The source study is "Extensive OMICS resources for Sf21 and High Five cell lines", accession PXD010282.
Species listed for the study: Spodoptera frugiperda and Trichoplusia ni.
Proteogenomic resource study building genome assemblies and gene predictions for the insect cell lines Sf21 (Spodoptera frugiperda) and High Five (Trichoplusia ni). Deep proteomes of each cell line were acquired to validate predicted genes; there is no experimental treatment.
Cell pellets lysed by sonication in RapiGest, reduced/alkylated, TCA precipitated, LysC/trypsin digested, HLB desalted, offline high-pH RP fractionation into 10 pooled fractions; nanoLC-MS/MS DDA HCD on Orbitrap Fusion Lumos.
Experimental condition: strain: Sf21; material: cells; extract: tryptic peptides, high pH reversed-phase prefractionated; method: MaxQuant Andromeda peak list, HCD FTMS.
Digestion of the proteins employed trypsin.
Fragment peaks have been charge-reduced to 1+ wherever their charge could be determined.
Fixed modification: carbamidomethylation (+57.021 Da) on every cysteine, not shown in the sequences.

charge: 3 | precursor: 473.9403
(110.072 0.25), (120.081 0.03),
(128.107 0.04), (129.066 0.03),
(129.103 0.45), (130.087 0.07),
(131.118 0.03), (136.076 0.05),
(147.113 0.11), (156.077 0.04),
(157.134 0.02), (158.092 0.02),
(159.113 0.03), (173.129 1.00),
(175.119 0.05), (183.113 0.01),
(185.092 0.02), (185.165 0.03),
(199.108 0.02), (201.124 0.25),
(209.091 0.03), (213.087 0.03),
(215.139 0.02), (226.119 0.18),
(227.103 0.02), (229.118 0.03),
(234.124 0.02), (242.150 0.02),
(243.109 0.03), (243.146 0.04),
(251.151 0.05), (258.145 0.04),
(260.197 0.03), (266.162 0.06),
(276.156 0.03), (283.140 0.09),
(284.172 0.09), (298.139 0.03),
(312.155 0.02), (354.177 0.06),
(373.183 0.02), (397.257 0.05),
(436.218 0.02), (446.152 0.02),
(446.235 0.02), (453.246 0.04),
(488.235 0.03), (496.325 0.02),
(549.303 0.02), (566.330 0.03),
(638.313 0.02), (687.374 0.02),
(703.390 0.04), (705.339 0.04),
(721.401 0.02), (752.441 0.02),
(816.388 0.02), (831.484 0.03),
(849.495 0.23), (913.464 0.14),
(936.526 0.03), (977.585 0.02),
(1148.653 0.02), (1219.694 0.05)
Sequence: SLAGNKPANAVLHK
Confidence in the match: confident, 99%
PTMs: none
Error: -0.2 ppm
Share of listed intensity explained: 71%
Backbone bonds with an ion: 9 of 13
Observed mass: 1418.799 Da
Cleavage: one end was not made by the enzyme
Order taken from the database: S1-L2, G4-N5, A8-A10
Labelled peaks:
147.113: y1+
284.172: y2+
397.257: y3+
496.325: y4+
752.441: y7+
849.495: y8+
977.585: y9+
1148.653: y11+
1219.694: y12+
201.124: b2+
129.103: y1-H2O+
130.087: y1-NH3+
266.162: y2-H2O+
183.113: b2-H2O+
721.401: b8-H2O+
173.129: a2+
129.066: internal AG
242.150: internal LAG
243.109: internal AGN
243.146: internal NK
251.151: internal LH
283.140: internal PAN
354.177: internal PANA
453.246: internal PANAV
566.330: internal PANAVL
110.072: imm H